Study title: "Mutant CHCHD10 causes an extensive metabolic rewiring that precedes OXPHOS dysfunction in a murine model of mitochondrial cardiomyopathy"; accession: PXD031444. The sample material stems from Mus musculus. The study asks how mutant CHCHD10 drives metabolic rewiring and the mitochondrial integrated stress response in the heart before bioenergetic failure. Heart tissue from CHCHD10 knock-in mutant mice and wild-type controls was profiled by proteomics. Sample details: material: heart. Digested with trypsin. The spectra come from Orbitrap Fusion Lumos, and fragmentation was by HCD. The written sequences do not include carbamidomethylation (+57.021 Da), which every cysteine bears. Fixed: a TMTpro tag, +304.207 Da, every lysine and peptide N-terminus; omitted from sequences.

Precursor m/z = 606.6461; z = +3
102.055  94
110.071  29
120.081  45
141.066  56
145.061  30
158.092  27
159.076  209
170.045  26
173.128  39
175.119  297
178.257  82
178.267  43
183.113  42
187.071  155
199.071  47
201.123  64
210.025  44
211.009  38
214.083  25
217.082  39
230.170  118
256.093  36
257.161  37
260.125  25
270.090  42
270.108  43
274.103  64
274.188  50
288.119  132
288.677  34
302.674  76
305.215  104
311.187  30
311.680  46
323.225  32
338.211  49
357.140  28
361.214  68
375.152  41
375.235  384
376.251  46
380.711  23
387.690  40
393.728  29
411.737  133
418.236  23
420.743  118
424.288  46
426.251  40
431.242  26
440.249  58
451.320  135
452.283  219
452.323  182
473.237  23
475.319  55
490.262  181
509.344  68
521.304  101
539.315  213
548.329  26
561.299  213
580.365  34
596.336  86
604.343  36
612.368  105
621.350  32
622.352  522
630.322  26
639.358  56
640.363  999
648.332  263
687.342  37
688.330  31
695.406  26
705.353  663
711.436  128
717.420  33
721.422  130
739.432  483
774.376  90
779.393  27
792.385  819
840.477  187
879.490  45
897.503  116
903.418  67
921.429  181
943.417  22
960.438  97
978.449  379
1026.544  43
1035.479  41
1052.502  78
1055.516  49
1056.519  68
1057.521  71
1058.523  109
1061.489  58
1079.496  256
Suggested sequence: FSTVTGESGSADTVR [confident, 99%]
Calculated mass: 1816.9128 Da | Share of listed intensity explained: 77% | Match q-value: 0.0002 | Protein match: Catalase (Cat, P24270) | Residues: 113-127 | Species: Mus musculus | Order not shown by the fragments: none
What each peak is:
imm E	102.055
imm F	120.081
internal TG-H2O	141.066
internal SG	145.061
y_1-NH3	158.092
internal TG	159.076
internal TV-CO	173.128
y_1	175.119
internal TV-H2O	183.113
internal GE	187.071
internal ES-H2O	199.071
internal TV	201.123
internal ES	217.082
internal GES-H2O	256.093
y_2-NH3	257.161
internal TGE-H2O	270.108
internal GES	274.103
y_2	274.188
internal TGE	288.119
cleaved tag	305.215
internal TGES	375.152
y_3	375.235
y_8-H2O²⁺	387.690
a_1	424.288
b_1	452.283
y_4-NH3	473.237
y_4	490.262
b_2-H2O	521.304
b_2	539.315
y_5	561.299
a_3	612.368
b_3-H2O	622.352
y_6-H2O	630.322
b_3	640.363
y_6	648.332
y_7-H2O	687.342
y_7-NH3	688.330
y_7	705.353
a_4	711.436
b_4-H2O	721.422
b_4	739.432
y_8-H2O	774.376
y_8	792.385
b_5	840.477
b_6-H2O	879.490
b_6	897.503
y_9-H2O	903.418
y_9	921.429
y_10-H2O	960.438
y_10	978.449
b_7	1026.544
y_11-H2O	1061.489
y_11	1079.496